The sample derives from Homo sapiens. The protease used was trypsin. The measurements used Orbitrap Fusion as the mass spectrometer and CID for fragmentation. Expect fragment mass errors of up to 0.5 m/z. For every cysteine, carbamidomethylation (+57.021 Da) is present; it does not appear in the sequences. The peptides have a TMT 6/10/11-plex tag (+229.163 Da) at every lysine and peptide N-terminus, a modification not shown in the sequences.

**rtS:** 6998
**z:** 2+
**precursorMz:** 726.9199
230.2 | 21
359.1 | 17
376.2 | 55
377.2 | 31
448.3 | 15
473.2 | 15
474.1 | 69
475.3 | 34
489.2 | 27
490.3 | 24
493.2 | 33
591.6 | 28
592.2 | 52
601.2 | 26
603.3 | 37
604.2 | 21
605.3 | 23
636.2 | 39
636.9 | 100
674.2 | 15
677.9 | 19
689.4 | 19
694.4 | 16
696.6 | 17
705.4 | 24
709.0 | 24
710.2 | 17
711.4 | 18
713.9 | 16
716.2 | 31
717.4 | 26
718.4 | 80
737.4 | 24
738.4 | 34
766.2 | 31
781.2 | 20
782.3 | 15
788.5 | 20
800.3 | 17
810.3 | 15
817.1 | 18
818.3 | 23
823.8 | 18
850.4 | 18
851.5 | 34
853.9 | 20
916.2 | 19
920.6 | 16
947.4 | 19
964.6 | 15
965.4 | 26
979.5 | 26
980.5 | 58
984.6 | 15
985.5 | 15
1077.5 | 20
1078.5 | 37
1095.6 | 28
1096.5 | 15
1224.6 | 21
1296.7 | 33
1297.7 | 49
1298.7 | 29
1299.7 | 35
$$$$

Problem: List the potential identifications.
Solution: EDELTFIK (almost certain, 99%)

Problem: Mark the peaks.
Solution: [(718.4, "p-H2O++"), (474.1, "b2"), (376.2, "y1"), (636.2, "y3"), (603.3, "b3"), (716.2, "b4"), (489.2, "y2"), (979.5, "y6"), (737.4, "y4"), (1077.5, "b7"), (850.4, "y5"), (359.1, "b1")]

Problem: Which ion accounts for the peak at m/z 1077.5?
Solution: Peak at m/z 1077.5, assigned b7: the first 7 residues (EDELTFI), charge 1+.

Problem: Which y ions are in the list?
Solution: y1, y2, y3, y4, y5 and y6.

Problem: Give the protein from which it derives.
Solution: 1-phosphatidylinositol 4,5-bisphosphate phosphodiesterase gamma-1 (PLCG1, P19174), residues 807 to 814.

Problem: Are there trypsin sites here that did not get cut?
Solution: Missed sites: 0.